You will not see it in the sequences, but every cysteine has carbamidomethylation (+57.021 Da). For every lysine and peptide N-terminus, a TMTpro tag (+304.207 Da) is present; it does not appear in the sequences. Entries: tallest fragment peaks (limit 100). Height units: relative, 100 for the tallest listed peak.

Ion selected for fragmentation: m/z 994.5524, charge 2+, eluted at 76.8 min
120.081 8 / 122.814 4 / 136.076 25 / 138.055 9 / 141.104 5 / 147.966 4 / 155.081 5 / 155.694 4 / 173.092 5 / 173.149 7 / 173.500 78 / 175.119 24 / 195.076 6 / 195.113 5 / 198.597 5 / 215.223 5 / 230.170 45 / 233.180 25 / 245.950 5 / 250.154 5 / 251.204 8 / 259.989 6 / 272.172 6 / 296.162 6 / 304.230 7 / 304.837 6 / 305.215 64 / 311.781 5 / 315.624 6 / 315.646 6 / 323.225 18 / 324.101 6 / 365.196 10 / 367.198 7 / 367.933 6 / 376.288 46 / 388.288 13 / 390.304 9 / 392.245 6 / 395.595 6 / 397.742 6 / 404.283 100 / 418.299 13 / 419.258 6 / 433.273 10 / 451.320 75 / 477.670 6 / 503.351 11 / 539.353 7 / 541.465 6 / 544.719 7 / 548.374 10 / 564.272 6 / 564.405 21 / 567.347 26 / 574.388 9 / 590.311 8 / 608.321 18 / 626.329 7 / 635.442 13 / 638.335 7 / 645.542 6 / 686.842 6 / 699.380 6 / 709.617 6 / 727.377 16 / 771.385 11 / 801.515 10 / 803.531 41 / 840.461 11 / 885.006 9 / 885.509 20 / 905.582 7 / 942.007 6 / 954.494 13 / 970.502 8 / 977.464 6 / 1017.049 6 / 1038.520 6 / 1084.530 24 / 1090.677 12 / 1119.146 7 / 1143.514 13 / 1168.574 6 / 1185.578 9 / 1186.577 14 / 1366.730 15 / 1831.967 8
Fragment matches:
imm Y	136.08
whole tag	305.22
a1	376.29
b1	404.28
y1	451.32
a2	539.35
y2	564.41
b2	567.35
y3	635.44
a3	699.38
b3	727.38
y5	803.53
b4	840.46
b6	1084.53
b7	1185.58
Match: VYCLEDTPAALK
Confidence: 0.99
Lower-ranked matches: none close
Mods: only the fixed ones
Monoisotopic mass: 1987.0945 Da
Mass error: -2.2 ppm
Explained intensity: 40%
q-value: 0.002
Observed mass: 1987.090 Da
Stretches of unproven order: E5-D6, P8-A9

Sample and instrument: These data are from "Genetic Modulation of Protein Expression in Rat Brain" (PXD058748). organism=Rattus norvegicus. Experimental condition: material: whole brain. The sample was digested using trypsin. Mass spectrometer Orbitrap Fusion, fragmentation HCD.